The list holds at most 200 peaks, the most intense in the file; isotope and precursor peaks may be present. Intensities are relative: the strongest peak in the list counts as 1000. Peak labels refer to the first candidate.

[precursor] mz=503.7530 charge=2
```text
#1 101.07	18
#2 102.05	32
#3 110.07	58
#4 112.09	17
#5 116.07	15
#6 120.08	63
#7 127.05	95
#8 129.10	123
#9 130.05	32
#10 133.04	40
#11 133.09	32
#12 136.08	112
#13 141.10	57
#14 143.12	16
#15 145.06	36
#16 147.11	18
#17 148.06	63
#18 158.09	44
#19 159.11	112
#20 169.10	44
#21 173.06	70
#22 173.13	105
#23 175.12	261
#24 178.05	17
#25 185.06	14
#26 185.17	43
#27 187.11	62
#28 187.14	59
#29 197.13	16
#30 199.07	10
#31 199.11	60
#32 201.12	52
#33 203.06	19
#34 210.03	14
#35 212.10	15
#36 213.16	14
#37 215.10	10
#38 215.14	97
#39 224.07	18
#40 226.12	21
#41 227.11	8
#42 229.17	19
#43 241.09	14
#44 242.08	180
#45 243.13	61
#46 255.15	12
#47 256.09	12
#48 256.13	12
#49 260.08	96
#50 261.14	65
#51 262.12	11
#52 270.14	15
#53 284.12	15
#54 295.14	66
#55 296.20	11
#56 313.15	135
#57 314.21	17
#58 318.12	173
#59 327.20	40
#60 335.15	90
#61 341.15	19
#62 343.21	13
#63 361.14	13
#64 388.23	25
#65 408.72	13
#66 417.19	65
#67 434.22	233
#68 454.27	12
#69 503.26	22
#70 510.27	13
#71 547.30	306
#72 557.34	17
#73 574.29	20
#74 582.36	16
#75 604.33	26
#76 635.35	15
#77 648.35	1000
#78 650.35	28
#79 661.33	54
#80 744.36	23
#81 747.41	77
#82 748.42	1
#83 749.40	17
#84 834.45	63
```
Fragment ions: 175.12 y1; 335.15 y2; 434.22 y3; 547.30 y4; 648.35 y5; 747.41 y6; 834.45 y7; 173.06 b2; 158.09 y1-NH3; 318.12 y2-NH3; 417.19 y3-NH3; 408.72 y7-H2O²⁺; 242.08 b3-H2O; 341.15 b4-H2O; 145.06 a2; 159.11 int. SV-CO; 169.10 int. SV-H2O; 173.13 int. VT-CO; 185.17 int. LV-CO; 187.11 int. SV; 187.14 int. TL-CO; 197.13 int. TL-H2O; 201.12 int. VT; 213.16 int. LV; 215.14 int. TL; 296.20 int. VTL-H2O; 314.21 int. VTL; 112.09 imm(R-NH3); 133.04 imm(C(cam)); 748.42 y6 M+1
Best hit: GDSVTLVC[+57.0215]R
Confidence: 0.99
PTMs: carbamidomethylation on C8
Chemical formula: C40H71N13O15S
Precursor mass error: +0.1 ppm
Backbone bonds with an ion: 7 of 8
Protein match: B-cell receptor CD22 (Cd22, P35329)
Protein's organism: Mus musculus
Peptide ends: one end was not made by the enzyme
Order taken from the database: G1-D2

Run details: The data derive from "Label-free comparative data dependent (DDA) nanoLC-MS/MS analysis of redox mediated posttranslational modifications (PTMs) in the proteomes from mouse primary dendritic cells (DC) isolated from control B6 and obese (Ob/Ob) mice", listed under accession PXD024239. The sample comes from Mus musculus. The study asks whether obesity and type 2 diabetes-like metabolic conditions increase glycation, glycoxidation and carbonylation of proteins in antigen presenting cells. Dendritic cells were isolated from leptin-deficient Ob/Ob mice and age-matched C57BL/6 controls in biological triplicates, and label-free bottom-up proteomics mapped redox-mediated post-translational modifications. Proteins were cut into peptides with trypsin. Mass spectrometer: Q Exactive HF.